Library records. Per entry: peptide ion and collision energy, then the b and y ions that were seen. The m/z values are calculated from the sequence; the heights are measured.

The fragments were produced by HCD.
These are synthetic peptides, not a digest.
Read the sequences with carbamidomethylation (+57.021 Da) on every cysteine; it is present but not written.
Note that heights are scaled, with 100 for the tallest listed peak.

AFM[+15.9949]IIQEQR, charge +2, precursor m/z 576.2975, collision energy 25
(175.119,11%) = y1
(219.113,23%) = b2
(303.178,17%) = y2
(366.148,82%) = b3
(432.220,27%) = y3
(467.245,68%) = y7^2
(479.232,38%) = b4
(540.779,21%) = y8^2
(560.279,83%) = y4
(592.316,16%) = b5
(673.363,100%) = y5
(720.375,3%) = b6
(786.447,87%) = y6
(849.417,3%) = b7
(933.482,39%) = y7

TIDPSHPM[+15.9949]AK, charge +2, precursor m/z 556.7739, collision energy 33
(147.113,8%) = y1
(215.139,44%) = b2
(218.150,6%) = y2
(300.152,8%) = y5^2
(330.166,24%) = b3
(343.668,6%) = y6^2
(365.185,4%) = y3
(392.195,44%) = y7^2
(449.708,27%) = y8^2
(462.238,89%) = y4
(506.250,4%) = y9^2
(599.297,16%) = y5
(686.329,18%) = y6
(783.382,100%) = y7
(898.409,70%) = y8

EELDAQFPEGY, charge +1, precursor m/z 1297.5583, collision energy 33
(182.081,9%) = y1
(239.103,5%) = y2
(259.092,30%) = b2
(368.145,9%) = y3
(372.177,11%) = b3
(465.198,100%) = y4
(487.203,15%) = b4
(558.241,20%) = b5
(612.266,50%) = y5
(686.299,13%) = b6
(833.368,8%) = b7

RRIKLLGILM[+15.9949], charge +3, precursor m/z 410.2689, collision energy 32
(166.053,61%) = y1
(279.137,14%) = y2
(390.782,3%) = b6^2
(419.293,29%) = b7^2
(475.835,100%) = b8^2
(532.377,51%) = b9^2
(837.578,4%) = b7
(950.662,2%) = b8